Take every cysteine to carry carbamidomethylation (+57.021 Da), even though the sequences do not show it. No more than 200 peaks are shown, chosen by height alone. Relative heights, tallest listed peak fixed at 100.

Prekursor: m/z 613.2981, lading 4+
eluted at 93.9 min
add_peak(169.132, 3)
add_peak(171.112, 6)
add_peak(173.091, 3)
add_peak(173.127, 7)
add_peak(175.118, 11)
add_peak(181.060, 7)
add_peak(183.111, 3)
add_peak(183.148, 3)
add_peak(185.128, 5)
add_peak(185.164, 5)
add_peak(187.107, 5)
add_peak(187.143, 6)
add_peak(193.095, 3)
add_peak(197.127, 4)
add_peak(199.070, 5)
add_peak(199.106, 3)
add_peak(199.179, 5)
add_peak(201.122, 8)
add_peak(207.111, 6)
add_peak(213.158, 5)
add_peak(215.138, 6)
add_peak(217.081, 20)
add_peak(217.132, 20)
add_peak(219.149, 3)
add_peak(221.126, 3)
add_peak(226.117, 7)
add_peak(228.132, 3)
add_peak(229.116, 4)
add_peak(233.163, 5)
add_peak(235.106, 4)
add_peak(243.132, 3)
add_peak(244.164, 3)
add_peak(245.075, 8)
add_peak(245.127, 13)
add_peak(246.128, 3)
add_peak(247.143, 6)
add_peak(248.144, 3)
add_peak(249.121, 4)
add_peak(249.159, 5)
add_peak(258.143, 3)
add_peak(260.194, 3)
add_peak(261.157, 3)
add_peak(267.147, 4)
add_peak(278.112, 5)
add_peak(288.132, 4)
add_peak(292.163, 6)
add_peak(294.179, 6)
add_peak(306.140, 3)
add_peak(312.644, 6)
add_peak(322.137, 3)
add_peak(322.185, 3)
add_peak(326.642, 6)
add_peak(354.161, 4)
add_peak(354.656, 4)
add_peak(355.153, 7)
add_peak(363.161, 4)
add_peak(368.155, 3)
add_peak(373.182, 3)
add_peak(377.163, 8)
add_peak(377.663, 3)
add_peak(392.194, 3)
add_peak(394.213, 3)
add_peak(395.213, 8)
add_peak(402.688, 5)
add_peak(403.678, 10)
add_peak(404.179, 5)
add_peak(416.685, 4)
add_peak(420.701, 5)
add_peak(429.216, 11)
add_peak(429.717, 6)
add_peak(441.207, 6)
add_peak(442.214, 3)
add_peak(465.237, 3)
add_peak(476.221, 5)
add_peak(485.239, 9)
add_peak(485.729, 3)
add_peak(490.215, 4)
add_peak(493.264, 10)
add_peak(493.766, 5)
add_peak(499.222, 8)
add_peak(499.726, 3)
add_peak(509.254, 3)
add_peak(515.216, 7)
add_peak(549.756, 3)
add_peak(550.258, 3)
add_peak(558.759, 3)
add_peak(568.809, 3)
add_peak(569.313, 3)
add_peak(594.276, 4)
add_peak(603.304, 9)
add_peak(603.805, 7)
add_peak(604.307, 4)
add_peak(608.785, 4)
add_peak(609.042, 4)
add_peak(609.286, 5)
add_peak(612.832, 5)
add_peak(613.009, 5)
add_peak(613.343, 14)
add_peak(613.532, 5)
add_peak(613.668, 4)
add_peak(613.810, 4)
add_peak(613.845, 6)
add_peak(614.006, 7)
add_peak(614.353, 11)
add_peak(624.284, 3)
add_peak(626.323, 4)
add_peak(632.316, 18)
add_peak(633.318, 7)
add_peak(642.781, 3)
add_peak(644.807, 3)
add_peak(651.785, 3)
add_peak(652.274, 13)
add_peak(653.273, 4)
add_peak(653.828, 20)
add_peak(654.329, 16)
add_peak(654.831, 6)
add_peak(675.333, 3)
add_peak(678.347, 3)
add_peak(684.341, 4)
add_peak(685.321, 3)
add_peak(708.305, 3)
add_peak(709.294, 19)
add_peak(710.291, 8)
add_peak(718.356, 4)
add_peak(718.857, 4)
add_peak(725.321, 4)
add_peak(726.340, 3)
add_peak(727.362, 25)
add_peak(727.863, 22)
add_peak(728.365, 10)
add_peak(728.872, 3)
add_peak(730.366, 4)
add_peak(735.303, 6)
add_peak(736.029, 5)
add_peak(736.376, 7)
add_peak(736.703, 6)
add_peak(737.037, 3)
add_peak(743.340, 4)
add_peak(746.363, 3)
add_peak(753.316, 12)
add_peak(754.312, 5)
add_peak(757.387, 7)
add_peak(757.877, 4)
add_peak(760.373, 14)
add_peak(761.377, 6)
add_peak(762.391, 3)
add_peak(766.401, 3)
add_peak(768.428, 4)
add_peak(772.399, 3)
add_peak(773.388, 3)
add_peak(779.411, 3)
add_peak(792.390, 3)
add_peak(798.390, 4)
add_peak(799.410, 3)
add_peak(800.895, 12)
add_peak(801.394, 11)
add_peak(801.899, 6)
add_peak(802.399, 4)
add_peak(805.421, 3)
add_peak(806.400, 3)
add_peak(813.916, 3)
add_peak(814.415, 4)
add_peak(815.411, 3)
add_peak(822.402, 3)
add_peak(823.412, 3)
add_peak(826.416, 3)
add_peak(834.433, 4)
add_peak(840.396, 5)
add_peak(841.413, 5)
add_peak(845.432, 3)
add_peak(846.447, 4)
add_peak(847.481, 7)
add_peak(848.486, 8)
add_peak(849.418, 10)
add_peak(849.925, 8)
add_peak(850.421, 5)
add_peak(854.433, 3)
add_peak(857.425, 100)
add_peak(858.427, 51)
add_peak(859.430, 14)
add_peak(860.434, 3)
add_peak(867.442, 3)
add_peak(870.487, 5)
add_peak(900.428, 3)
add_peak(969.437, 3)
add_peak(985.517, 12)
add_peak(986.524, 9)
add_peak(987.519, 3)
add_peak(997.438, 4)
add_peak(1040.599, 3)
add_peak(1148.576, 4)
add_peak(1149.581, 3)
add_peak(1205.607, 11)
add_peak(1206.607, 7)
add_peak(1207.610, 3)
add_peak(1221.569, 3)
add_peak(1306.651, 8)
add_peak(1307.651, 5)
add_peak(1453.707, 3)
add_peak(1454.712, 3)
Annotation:
y1 +R: 175.118
y2 +F: 322.185
y4 +FY: 632.316
y5 +Q: 760.373
y6 +P: 857.425
y6^2: 429.216
y7 +K: 985.517
y7^2: 493.264
y8 +Y: 1148.576
y9 +G: 1205.607
y9^2: 603.304
y10 +T: 1306.651
y10^2: 653.828
y11 +F: 1453.707
y11^2: 727.362
y11^3: 485.239
y12^2 +F: 800.895
y13^2 +P: 849.418
y18^3: 736.029
b2 +DE: 245.075
b5 +GGR: 515.216
b6 +H: 652.274
b6^2: 326.642
b7 +T: 753.316
b7^2: 377.163
b9 +PF: 997.438
b9^2: 499.222
b12^2 +FTG: 651.785
y5-17: 743.340
y6-17: 840.396
y6-17^2: 420.701
y11-18^2: 718.356
y12-17^2: 792.390
b7-18: 735.303
b7-18^2: 368.155
b8-18^2: 416.685
b9-18^2: 490.215
b12-18^2: 642.781
a2: 217.081
a6: 624.284
prec-18^4: 608.785
prec-17^4: 609.042
int(TP-28): 171.112
int(TP): 199.106
int(PF-28): 217.132
int(FT-28): 221.126
int(PQ): 226.117
int(PF): 245.127
int(FT): 249.121
int(FTG-18): 288.132
int(YK): 292.163
int(FTG): 306.140
int(TGY): 322.137
int(PQF): 373.182
int(PFF): 392.194
int(RHT): 395.213
int(PFFTG): 550.258
b7^2 13C: 377.663
y6^2 13C: 429.717
y7^2 13C: 493.766
b9^2 13C: 499.726
y9^2 13C: 603.805
y9^2 13C2: 604.307
y4 13C: 633.318
b6 13C: 653.273
y10^2 13C: 654.329
y10^2 13C2: 654.831
y11-18^2 13C: 718.857
y11^2 13C: 727.863
y11^2 13C2: 728.365
y11^2 13C3: 728.872
y5 13C: 761.377
y12^2 13C: 801.394
y12^2 13C2: 801.899
y12^2 13C3: 802.399
y13^2 13C: 849.925
y13^2 13C2: 850.421
y6 13C: 858.427
y6 13C2: 859.430
y6 13C3: 860.434
y7 13C: 986.524
y7 13C2: 987.519
y8 13C: 1149.581
y9 13C: 1206.607
y9 13C2: 1207.610
y10 13C: 1307.651
y11 13C: 1454.712
Plausible peptides: {"DEGGRHTPFFTGYKPQFYFR": "99%"}
Formula: C116H156N30O30
Monoisotopic mass: 2449.1604 Da
Intensity explained: 60%
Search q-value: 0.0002
Neutral mass: 2449.163 Da

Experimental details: The digesting enzyme was trypsin. Which instrument and fragmentation? Q Exactive Plus and HCD.